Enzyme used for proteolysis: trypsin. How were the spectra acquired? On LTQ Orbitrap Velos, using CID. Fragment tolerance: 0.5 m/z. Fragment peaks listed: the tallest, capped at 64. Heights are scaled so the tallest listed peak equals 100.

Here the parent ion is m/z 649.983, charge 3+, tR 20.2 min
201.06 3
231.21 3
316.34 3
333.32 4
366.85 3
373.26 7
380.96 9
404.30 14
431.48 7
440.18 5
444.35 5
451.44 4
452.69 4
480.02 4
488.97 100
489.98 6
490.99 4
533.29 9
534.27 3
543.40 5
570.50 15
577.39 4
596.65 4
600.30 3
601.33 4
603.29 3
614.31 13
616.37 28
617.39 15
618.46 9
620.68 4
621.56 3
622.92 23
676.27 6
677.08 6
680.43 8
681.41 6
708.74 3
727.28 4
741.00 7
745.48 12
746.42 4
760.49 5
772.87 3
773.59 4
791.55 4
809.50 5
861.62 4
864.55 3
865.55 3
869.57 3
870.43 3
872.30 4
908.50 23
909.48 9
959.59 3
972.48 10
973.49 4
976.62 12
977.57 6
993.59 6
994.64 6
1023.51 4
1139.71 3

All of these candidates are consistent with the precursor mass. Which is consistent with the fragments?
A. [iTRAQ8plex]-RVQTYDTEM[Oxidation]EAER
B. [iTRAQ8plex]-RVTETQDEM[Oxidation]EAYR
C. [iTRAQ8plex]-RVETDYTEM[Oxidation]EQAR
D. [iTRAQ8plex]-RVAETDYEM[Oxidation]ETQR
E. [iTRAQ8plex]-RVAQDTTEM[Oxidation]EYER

Candidate D. Matches (b and y ions) = 2 for A, 1 for B, 1 for C, 17 for D and 8 for E.

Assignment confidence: very high
Peak identities: 231.21 is b1(2+), 380.96 is b4(2+), 404.30 is y3, 488.97 is b6(2+), 533.29 is y4, 534.27 is y4 isotope, 543.40 is b2-NH3, 570.50 is b7(2+), 680.43 is y5, 760.49 is b4, 809.50 is y6, 861.62 is b5, 959.59 is b6-NH3, 972.48 is y7, 973.49 is y7 isotope, 976.62 is b6, 977.57 is b6 isotope, 1139.71 is b7